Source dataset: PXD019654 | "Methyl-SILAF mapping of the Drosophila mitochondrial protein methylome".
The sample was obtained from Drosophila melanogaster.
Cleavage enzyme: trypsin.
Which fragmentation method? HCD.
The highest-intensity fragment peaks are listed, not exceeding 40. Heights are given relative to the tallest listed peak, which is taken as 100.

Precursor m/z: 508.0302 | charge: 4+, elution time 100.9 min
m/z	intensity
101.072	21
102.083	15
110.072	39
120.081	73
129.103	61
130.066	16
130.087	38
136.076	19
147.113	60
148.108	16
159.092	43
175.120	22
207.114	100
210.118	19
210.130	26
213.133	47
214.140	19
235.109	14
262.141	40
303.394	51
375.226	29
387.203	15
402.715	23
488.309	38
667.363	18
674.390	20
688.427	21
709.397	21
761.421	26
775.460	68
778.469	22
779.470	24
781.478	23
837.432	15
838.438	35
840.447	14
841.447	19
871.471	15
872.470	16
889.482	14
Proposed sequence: LKQHVFTNATQSWLLDK, probability 0.90
Share of listed intensity explained: 45%; Cleavages seen: 7 of 16; Protein: Large ribosomal subunit protein bL35m (mRpL35, Q8MS27); Order not fixed by the main ion series: L1-T10
Explained peaks:
101.072	21	Q immonium
102.083	15	unassigned
110.072	39	H immonium
120.081	73	F immonium
129.103	61	y1-18
130.066	16	unassigned
130.087	38	y1-17
136.076	19	unassigned
147.113	60	y1
148.108	16	unassigned
159.092	43	W immonium
175.120	22	unassigned
207.114	100	unassigned
210.118	19	unassigned
210.130	26	unassigned
213.133	47	unassigned
214.140	19	unassigned
235.109	14	unassigned
262.141	40	y2
303.394	51	unassigned
375.226	29	y3
387.203	15	int(SWL)
402.715	23	unassigned
488.309	38	y4
667.363	18	unassigned
674.390	20	y5
688.427	21	unassigned
709.397	21	unassigned
761.421	26	y6
775.460	68	unassigned
778.469	22	unassigned
779.470	24	unassigned
781.478	23	unassigned
837.432	15	unassigned
838.438	35	unassigned
840.447	14	unassigned
841.447	19	unassigned
871.471	15	y7-18
872.470	16	y7-18 13C
889.482	14	y7